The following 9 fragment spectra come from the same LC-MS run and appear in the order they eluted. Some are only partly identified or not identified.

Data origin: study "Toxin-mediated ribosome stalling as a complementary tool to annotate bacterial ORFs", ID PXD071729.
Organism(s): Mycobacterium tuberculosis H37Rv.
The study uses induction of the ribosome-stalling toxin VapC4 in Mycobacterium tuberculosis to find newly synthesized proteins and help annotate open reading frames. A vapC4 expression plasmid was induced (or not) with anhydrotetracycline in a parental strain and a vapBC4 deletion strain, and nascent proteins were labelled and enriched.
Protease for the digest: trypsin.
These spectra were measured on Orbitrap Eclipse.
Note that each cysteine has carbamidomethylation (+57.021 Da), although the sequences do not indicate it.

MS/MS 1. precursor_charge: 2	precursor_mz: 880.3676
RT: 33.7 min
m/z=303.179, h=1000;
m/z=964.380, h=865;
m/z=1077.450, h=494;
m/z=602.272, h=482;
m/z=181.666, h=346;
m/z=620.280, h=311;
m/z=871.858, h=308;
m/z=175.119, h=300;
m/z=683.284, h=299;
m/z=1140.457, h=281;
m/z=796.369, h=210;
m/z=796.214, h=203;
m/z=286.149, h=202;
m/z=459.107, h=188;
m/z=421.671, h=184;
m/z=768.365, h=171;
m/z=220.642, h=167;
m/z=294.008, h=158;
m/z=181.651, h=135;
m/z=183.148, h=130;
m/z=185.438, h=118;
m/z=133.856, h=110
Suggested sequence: ATSGDNHLGGDDW(+15.99)DQR 40%
Marked peaks: 175.12 [y1 +R] | 303.18 [y2 +Q] | 620.28 [y4 +W(+15.99)D] | 964.38 [y8] | 1077.45 [y9 +L] | 683.28 [b7] | 796.37 [b8 +L] | 1140.46 [b12] | 286.15 [y2-NH3] | 602.27 [y4-H2O] | 768.37 [a8] | 871.86 [parent-NH3++]

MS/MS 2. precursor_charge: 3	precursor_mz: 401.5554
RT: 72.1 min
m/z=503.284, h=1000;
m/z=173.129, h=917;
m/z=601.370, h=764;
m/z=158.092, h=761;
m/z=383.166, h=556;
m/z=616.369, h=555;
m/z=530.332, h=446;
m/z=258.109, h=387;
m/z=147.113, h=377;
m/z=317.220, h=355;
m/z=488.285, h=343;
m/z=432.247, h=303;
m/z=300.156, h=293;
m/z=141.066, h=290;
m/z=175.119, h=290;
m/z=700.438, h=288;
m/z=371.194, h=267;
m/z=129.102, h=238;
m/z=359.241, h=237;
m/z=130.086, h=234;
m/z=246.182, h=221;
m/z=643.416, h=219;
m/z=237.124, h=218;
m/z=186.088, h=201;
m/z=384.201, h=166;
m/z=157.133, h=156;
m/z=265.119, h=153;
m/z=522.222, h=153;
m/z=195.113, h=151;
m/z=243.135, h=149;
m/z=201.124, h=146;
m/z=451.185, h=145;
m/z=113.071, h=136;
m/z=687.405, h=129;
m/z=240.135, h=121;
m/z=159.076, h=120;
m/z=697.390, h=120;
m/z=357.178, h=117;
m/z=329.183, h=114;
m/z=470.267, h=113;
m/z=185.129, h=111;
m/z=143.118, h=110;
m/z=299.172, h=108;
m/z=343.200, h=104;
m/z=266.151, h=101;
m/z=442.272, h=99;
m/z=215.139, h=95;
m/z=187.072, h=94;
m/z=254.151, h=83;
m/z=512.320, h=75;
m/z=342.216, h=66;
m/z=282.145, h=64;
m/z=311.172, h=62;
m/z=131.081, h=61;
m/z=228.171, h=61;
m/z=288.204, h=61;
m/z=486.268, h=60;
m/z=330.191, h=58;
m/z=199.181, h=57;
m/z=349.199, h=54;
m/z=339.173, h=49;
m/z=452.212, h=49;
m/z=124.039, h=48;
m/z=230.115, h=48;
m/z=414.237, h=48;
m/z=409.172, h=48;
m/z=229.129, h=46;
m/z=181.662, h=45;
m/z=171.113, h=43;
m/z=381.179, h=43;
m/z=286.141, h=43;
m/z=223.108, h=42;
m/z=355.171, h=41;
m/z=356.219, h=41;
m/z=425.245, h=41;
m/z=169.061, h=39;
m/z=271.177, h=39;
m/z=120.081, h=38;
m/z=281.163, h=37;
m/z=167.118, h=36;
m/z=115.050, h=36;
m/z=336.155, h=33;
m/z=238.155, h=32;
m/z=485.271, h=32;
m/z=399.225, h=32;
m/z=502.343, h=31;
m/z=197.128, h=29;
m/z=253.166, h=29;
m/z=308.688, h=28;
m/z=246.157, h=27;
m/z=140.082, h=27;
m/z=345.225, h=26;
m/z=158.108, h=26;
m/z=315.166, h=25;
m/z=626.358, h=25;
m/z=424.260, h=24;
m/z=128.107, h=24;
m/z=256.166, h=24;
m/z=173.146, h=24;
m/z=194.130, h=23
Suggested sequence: EGIGLRAMAQR selected as M+1 25%
Marked peaks: 175.12 [y1 +R] | 187.07 [b2 +EG] | 300.16 [b3 +I] | 357.18 [b4 +G] | 470.27 [b5 +L] | 626.36 [b6 +R] | 697.39 [b7 +A] | 349.20 [b7++] | 158.09 [y1-NH3] | 169.06 [b2-H2O] | 282.15 [b3-H2O] | 159.08 [a2] | 329.18 [a4]

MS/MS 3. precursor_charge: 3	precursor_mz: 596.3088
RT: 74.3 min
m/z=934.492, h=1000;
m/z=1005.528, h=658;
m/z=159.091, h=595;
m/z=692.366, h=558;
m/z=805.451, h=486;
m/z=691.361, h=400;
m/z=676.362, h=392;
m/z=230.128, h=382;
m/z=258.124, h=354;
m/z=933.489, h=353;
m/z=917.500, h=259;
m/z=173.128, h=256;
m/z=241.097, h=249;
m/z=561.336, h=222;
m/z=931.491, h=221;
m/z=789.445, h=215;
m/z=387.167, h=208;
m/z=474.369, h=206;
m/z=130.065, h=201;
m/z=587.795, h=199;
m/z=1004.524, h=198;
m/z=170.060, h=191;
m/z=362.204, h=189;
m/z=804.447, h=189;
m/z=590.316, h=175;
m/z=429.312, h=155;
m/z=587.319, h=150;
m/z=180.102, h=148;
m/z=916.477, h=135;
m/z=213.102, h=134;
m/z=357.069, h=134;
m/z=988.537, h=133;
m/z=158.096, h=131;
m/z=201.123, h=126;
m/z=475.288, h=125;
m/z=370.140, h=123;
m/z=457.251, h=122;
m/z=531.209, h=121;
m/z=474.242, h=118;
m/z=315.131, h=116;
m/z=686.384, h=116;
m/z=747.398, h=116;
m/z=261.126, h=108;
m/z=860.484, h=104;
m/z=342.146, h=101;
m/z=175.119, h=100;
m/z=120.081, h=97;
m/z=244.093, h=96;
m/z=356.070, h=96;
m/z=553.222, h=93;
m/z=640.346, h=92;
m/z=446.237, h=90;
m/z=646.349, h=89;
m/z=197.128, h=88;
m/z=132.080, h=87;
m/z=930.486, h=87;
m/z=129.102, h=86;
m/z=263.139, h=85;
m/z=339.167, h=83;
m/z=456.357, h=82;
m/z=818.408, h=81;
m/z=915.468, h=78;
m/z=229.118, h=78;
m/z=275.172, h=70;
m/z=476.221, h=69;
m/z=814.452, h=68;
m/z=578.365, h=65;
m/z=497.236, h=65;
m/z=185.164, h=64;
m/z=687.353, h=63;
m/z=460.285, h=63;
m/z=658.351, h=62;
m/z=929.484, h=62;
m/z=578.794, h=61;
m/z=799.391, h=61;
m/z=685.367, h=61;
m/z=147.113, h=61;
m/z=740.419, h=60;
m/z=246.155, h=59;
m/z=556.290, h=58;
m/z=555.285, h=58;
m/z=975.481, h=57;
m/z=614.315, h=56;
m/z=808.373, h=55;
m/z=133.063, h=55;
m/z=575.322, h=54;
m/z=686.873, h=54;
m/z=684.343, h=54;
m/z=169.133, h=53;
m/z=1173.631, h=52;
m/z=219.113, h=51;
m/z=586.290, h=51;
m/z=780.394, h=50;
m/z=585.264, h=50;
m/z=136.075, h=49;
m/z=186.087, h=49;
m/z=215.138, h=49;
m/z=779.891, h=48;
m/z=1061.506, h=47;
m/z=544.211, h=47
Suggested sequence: TVNEAVGQAGALDTTLAR 90%
Marked peaks: 175.12 [y1 +R] | 246.16 [y2 +A] | 460.29 [y4 +TL] | 561.34 [y5 +T] | 676.36 [y6 +D] | 789.45 [y7 +L] | 860.48 [y8 +A] | 917.50 [y9 +G] | 988.54 [y10 +A] | 1173.63 [y12 +GQ] | 587.32 [y12++] | 201.12 [b2 +TV] | 614.32 [b6] | 799.39 [b8 +GQ] | 658.35 [y6-H2O] | 578.79 [y12-NH3++] | 497.24 [b5-H2O] | 173.13 [a2] | 590.32 [parent-H2O+++]

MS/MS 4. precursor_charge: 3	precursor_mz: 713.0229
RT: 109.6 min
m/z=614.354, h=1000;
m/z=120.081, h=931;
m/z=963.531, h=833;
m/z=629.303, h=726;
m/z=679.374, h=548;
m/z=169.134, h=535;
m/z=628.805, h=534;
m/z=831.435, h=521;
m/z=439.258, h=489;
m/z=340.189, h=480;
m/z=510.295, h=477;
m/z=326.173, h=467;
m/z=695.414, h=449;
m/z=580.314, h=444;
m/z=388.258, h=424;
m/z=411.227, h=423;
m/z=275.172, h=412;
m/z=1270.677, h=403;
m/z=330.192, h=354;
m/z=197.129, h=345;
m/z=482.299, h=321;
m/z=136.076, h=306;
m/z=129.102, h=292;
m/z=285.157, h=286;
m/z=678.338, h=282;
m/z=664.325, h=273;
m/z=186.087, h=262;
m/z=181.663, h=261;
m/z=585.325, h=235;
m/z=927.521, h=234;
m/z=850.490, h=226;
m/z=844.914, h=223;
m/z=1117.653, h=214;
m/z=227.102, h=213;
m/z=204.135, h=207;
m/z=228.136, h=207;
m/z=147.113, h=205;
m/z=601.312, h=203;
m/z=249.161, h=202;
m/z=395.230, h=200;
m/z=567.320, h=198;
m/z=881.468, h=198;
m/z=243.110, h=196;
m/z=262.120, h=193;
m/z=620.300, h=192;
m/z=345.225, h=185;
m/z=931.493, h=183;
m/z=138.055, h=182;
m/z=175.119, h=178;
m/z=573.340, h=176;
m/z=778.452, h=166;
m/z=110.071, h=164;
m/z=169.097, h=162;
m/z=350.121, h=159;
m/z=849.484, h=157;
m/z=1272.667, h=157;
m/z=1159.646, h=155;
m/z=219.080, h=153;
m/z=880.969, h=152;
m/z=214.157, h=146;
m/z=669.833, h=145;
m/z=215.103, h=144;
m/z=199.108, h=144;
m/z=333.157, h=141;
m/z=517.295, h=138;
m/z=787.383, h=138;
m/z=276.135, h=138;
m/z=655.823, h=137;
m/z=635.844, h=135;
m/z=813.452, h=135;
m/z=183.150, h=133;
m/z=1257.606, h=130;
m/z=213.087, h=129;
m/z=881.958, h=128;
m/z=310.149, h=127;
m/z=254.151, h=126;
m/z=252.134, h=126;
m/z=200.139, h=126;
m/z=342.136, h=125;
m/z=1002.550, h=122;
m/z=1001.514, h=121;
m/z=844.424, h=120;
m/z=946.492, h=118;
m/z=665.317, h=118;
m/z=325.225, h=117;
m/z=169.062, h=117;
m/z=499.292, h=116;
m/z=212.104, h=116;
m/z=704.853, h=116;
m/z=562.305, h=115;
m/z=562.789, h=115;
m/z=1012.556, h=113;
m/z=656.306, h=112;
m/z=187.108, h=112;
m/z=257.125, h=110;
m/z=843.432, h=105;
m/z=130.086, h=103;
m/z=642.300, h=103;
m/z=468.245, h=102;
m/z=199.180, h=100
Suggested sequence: no peptide assigned

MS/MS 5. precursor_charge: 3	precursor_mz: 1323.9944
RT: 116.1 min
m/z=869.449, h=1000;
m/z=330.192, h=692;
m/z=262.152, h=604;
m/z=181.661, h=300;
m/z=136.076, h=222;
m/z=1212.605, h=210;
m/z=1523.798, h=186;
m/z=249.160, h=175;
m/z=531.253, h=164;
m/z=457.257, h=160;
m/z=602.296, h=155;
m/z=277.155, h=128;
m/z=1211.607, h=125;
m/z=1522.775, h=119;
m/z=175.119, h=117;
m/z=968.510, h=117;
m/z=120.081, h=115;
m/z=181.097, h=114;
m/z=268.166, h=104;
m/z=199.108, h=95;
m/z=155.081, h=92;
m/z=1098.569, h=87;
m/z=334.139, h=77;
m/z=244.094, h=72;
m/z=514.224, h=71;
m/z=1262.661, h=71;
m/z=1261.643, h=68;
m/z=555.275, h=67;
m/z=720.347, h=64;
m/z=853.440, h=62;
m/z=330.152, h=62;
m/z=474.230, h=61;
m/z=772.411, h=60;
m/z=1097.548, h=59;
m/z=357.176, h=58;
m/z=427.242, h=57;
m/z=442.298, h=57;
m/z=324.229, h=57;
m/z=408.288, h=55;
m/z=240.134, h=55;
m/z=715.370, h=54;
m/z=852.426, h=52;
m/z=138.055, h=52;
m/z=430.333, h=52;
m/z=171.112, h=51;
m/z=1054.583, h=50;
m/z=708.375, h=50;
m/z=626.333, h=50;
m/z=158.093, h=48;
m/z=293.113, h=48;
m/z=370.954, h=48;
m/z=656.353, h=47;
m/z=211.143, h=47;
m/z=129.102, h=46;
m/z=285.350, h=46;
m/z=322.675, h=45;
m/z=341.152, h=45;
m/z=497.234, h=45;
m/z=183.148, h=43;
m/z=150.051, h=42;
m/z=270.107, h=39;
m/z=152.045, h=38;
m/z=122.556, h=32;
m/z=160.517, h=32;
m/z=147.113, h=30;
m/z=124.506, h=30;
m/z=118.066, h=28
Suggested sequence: YLYGPLLDKYESLGGAADSDLGFPTINEVPGLAGPDSR selected as M+2 90%
Marked peaks: 175.12 [y1 +R] | 262.15 [y2 +S] | 474.23 [y4 +PD] | 531.25 [y5 +G] | 602.30 [y6 +A] | 715.37 [y7 +L] | 869.45 [y9 +PG] | 968.51 [y10 +V] | 1097.55 [y11 +E] | 1211.61 [y12 +N] | 1522.78 [y15 +PTI] | 277.16 [b2 +YL] | 497.23 [b4 +YG] | 158.09 [y1-NH3] | 514.22 [y5-NH3] | 852.43 [y9-NH3] | 249.16 [a2] | 155.08 [int. GP] | 171.11 [int. LG] | 181.10 [int. PT-H2O] | 183.15 [int. PL-CO] | 199.11 [int. PT] | 211.14 [int. PL] | 244.09 [int. NE] | 268.17 [int. GPL] | 270.11 [int. GPD] | 293.11 [int. YE] | 324.23 [int. PLL] | 357.18 [int. INE] | 555.28 [int. PTINE] | 120.08 [imm F] | 136.08 [imm Y] | 1212.61 [y12 isotope]

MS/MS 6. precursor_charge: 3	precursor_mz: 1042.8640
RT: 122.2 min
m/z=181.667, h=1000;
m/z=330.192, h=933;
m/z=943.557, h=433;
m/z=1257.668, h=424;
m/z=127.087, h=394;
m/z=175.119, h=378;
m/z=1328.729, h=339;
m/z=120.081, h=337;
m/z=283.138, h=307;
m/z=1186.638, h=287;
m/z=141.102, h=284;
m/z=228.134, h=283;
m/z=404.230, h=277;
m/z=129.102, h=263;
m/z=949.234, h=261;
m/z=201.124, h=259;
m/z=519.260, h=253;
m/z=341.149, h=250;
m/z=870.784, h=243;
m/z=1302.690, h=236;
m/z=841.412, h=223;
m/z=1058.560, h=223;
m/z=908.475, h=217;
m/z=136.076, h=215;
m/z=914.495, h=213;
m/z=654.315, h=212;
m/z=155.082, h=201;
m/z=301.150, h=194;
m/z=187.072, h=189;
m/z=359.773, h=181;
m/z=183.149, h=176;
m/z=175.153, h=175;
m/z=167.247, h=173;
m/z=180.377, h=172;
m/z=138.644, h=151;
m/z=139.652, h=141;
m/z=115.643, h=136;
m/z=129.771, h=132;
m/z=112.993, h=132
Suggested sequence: GPEGADPASVAFDAVDKGIAAGADVVLIDTAGR selected as M+1 90%
Marked peaks: 175.12 [y1 +R] | 404.23 [y4 +TAG] | 519.26 [y5 +D] | 943.56 [y9] | 1186.64 [y12 +GAD] | 1257.67 [y13 +A] | 1328.73 [y14 +A] | 155.08 [b2 +GP] | 341.15 [b4 +EG] | 127.09 [a2] | 301.15 [int. DKG] | 120.08 [imm F]

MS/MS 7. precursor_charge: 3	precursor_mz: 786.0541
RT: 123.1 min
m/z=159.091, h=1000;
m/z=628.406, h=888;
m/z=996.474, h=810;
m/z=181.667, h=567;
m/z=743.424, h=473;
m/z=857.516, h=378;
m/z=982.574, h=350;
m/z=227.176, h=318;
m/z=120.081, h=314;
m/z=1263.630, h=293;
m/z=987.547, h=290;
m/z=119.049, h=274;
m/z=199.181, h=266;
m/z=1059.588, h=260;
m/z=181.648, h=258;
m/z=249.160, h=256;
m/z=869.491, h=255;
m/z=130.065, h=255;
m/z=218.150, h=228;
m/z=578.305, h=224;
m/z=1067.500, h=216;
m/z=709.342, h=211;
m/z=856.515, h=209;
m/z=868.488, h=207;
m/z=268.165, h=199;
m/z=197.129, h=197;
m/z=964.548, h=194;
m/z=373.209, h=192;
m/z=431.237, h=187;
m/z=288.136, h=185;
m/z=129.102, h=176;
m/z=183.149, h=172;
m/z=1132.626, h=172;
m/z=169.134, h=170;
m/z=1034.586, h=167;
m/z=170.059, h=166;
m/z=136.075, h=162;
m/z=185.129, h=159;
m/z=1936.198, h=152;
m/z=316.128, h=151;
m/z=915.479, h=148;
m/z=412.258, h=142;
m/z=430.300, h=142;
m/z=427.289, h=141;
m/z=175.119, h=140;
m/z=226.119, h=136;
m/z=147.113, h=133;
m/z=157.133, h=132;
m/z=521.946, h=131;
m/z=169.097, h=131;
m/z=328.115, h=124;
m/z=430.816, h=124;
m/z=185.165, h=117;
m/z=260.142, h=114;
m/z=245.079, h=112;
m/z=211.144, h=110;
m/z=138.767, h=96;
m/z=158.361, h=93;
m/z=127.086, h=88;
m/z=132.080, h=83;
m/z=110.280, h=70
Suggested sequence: ALAEIDEFGFPVAPW(+3.99)MFGAAGR 40%
Marked peaks: 175.12 [y1 +R] | 431.24 [y5] | 578.31 [y6 +F] | 709.34 [y7 +M] | 996.47 [y9 +PW(+3.99)] | 1263.63 [y12 +PVA] | 185.13 [b2 +AL] | 157.13 [a2] | 268.17 [int. PVA] | 120.08 [imm F] | 159.09 [imm W]

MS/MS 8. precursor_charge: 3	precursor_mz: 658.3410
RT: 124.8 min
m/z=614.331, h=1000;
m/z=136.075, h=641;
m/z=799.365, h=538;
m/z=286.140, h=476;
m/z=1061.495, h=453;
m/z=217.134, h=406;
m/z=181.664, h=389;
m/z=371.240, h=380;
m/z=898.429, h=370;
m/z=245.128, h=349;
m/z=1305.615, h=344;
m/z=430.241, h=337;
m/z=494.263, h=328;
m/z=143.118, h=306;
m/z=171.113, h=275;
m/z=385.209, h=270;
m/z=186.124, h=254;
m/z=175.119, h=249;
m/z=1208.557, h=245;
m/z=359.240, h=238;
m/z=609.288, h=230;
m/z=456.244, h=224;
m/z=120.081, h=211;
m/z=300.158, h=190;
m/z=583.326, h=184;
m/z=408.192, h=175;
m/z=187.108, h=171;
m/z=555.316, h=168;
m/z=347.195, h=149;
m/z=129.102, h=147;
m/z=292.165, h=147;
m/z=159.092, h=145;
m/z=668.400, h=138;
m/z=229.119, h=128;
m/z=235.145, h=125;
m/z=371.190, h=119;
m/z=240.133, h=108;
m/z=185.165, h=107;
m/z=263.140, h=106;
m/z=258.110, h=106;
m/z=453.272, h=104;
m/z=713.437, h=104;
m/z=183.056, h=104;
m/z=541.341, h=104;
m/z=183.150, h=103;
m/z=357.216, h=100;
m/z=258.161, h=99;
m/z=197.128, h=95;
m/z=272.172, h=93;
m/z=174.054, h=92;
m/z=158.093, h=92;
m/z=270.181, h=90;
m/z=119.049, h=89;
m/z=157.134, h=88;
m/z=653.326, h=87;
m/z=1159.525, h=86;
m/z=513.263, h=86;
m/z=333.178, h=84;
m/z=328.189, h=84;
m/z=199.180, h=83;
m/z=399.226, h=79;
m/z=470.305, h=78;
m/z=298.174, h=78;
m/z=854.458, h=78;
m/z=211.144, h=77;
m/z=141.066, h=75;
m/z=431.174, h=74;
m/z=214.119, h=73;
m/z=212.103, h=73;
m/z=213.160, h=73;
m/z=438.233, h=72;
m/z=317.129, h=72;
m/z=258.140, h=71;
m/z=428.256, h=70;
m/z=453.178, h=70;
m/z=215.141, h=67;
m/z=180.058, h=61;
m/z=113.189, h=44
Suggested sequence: VADVLGIPFYVW(+3.99)DFAEK 90%
Marked peaks: 347.20 [y3 +AEK] | 494.26 [y4 +F] | 609.29 [y5 +D] | 799.37 [y6 +W(+3.99)] | 898.43 [y7 +V] | 1061.50 [y8 +Y] | 1208.56 [y9 +F] | 1305.62 [y10 +P] | 171.11 [b2 +VA] | 286.14 [b3 +D] | 385.21 [b4 +V] | 555.32 [b6 +LG] | 668.40 [b7 +I] | 129.10 [y1-H2O] | 143.12 [a2] | 357.22 [a4] | 270.18 [int. VLG] | 328.19 [int. DVL] | 399.23 [int. ADVL] | 408.19 [int. PFY] | 453.18 [int. W(+3.99)DF] | 120.08 [imm F] | 136.08 [imm Y] | 159.09 [imm W]

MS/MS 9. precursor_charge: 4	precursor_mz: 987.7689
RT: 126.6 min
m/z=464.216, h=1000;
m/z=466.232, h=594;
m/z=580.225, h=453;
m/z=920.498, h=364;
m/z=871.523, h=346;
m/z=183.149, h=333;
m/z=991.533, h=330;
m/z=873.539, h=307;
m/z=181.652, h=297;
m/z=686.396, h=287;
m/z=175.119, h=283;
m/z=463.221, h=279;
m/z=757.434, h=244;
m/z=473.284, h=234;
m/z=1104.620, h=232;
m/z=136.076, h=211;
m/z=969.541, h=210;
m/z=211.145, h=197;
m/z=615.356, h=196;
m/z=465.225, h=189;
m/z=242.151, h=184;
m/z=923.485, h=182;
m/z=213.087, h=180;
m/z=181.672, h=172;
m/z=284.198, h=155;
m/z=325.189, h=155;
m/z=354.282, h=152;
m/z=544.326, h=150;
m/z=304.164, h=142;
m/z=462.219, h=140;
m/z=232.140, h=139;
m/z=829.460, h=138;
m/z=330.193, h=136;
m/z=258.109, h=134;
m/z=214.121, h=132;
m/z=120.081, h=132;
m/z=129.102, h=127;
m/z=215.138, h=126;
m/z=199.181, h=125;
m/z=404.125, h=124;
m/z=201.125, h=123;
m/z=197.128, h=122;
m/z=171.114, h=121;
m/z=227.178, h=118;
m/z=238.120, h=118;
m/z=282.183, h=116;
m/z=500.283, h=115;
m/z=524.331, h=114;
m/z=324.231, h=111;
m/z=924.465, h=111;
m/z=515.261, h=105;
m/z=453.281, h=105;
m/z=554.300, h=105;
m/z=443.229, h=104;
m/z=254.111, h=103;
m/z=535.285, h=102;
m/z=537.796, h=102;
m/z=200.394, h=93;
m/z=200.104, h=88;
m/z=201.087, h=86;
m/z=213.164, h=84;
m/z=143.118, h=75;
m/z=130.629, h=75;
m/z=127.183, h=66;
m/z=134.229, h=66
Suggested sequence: IIGTEVEYGISSPSDPTANPILTSTQAVLAYAAAAGIQR selected as M+2 90%
Marked peaks: 175.12 [y1 +R] | 473.28 [y4 +GIQ] | 544.33 [y5 +A] | 615.36 [y6 +A] | 686.40 [y7 +A] | 757.43 [y8 +A] | 920.50 [y9 +Y] | 991.53 [y10 +A] | 1104.62 [y11 +L] | 227.18 [b2 +II] | 284.20 [b3 +G] | 199.18 [a2] | 200.10 [int. AAG] | 214.12 [int. AAA] | 242.15 [int. AGI] | 324.23 [int. PIL] | 325.19 [int. NPI] | 463.22 [int. EYGI] | 136.08 [imm Y]